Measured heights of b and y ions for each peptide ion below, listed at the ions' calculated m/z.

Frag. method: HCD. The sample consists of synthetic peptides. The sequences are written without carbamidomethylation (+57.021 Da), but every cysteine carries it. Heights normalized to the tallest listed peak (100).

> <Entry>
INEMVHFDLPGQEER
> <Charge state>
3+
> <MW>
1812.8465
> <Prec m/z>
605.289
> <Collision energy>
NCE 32
|Mass|Rel. Int.|label|
|:---|:---|:---|
|175.119|17|y1|
|217.106|1|y3++|
|228.134|20|b2|
|304.162|9|y2|
|357.177|4|b3|
|358.172|60|y6++|
|362.676|1|b6++|
|414.714|2|y7++|
|433.204|8|y3|
|493.724|4|b8++|
|561.263|9|y4|
|587.286|2|b5|
|614.291|40|y10++|
|618.284|44|y5|
|663.826|8|y11++|
|715.337|100|y6|
|724.345|4|b6|
|729.346|10|y12++|
|793.867|18|y13++|
|828.421|27|y7|
|850.888|53|y14++|
|871.413|4|b7|
|943.448|26|y8|
|986.440|21|b8|
|1090.516|31|y9|
|1099.524|8|b9|
|1227.575|20|y10|
|1326.644|2|y11|

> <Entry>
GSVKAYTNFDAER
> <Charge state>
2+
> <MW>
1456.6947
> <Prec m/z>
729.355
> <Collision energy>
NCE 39
|Mass|Rel. Int.|label|
|:---|:---|:---|
|145.061|5|b2|
|175.119|100|y1|
|244.129|3|b3|
|304.162|6|y2|
|372.224|3|b4|
|375.199|82|y3|
|443.261|23|b5|
|490.226|10|y4|
|606.325|2|b6|
|607.794|4|y10++|
|637.294|13|y5|
|707.372|1|b7|
|751.337|19|y6|
|852.385|36|y7|
|1015.448|56|y8|
|1086.485|82|y9|
|1214.580|17|y10|

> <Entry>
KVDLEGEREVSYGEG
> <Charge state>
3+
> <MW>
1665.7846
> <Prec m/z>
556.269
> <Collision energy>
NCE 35
|Mass|Rel. Int.|label|
|:---|:---|:---|
|205.082|12|y2|
|228.171|18|b2|
|262.103|14|y3|
|293.166|4|b5++|
|343.198|18|b3|
|425.167|4|y4|
|456.282|7|b4|
|464.248|6|b8++|
|528.770|31|b9++|
|578.304|36|b10++|
|585.324|6|b5|
|621.820|100|b11++|
|703.352|18|b12++|
|731.862|46|b13++|
|796.384|7|b14++|
|1056.532|3|b9|
|1155.600|3|b10|
|1242.632|4|b11|

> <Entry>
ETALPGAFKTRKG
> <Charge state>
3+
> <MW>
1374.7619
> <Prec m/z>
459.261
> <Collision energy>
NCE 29
|Mass|Rel. Int.|label|
|:---|:---|:---|
|204.134|1|y2|
|231.098|1|b2|
|295.193|1|y5++|
|302.135|1|b3|
|360.235|1|y3|
|368.727|1|y6++|
|404.245|2|y7++|
|432.756|7|y8++|
|461.283|3|y4|
|481.283|100|y9++|
|537.825|8|y10++|
|573.343|8|y11++|
|589.378|3|y5|
|623.867|1|y12++|
|736.446|2|y6|
|807.484|1|y7|
|864.505|2|y8|
|961.558|2|y9|